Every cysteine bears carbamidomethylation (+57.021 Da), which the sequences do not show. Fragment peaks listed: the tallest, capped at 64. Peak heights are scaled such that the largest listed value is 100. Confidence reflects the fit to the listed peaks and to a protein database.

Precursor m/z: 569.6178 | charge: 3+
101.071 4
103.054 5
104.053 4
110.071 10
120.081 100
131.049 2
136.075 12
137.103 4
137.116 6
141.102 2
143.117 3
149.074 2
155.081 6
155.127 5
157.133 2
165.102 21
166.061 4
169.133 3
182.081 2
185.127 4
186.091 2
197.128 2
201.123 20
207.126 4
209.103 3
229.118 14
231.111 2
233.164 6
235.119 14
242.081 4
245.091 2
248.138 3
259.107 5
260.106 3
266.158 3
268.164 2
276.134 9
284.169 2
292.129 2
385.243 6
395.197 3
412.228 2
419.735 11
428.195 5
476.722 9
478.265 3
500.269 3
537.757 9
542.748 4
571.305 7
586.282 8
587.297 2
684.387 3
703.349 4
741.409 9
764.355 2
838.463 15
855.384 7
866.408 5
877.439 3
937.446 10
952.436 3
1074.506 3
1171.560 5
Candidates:
1) FQFLPHAYYQQEK(+8.01), almost certain
PTMs: a heavy SILAC label on K13; Intensity explained: 51%; Protein: DNA-directed RNA polymerase I subunit RPA1 (POLR1A, O95602); Protein positions: 1319-1331; Taxon: Homo sapiens; Neutral mass: 1705.832 Da
Ions assigned: imm. Q (101.071); imm. H (110.071); imm. F (120.081); imm. Y (136.075); y1-H2O (137.116); y1 (155.127); internal HA (209.103); internal PH (235.119); a2 (248.138); b2-NH3 (259.107); y2-H2O (266.158); b2 (276.134); y2 (284.169); internal YQ (292.129); y3-NH3 (395.197); y3 (412.228); y8 2+ (537.757); y9 2+ (586.282); y5 (703.349); y6 (866.408); y7 (937.446); y8 (1074.506); y9 (1171.560)

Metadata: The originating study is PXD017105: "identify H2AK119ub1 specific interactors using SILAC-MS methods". The sample was sourced from Homo sapiens. The sample: strain: HEK293T; material: nuclear extract pull-down; extract: mononucleosome pull-down, in-gel digest; bait: H2AK119ub1 mononucleosome and unmodified H2A mononucleosome mixed. The digesting enzyme was trypsin. Instrument: Q Exactive; fragmentation: HCD.